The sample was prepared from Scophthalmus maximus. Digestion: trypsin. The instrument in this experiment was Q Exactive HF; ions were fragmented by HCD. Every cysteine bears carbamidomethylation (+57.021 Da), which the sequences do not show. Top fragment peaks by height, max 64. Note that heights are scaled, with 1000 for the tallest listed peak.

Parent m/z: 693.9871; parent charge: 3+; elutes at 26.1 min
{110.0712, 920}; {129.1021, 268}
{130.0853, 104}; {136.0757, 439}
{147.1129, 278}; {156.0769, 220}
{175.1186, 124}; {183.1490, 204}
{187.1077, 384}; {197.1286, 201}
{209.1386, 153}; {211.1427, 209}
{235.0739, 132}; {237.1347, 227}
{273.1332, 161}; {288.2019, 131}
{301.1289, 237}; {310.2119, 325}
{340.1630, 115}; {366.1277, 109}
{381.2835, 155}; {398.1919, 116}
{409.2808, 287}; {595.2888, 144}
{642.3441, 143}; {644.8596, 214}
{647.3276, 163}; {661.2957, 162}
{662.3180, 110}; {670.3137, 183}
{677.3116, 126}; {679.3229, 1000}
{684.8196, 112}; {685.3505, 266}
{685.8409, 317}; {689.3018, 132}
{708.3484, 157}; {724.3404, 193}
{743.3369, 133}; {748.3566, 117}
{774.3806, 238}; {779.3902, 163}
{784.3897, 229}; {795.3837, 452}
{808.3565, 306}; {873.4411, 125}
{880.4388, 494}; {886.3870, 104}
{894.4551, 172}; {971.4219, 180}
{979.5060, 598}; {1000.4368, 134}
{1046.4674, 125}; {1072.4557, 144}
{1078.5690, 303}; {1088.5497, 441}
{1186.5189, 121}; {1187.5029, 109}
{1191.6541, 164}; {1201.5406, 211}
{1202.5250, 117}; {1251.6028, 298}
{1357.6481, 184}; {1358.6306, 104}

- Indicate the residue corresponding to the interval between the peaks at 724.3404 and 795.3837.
  The gap comes to 71.0433. The residue that fits is alanine (A), residue mass 71.0371.

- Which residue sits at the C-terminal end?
  H (histidine).

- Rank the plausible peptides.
  HVMNLEAVNTYEGTHDIH [99%]

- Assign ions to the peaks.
  H immonium = 110.0712 | Y immonium = 136.0757 | y1 = 156.0769 | a2 = 209.1386 | b2 = 237.1347 | y6++ = 340.1630 | b7++ = 398.1919 | y6-H2O = 661.2957 | y6 = 679.3229 | b6 = 724.3404 | y13++ = 743.3369 | b7 = 795.3837 | y7 = 808.3565 | b8 = 894.4551 | y8 = 971.4219 | y9 = 1072.4557 | y10 = 1186.5189

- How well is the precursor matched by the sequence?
  We calculate m/z 693.9899, so the error is -4.1 ppm.

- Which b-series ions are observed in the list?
  b2, b6, b7 and b8.

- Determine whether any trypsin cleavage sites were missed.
  None were missed.

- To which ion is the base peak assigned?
  The peak at m/z 679.3229 comes from y6, that is, the last 6 residues (GTHDIH), charge 1+.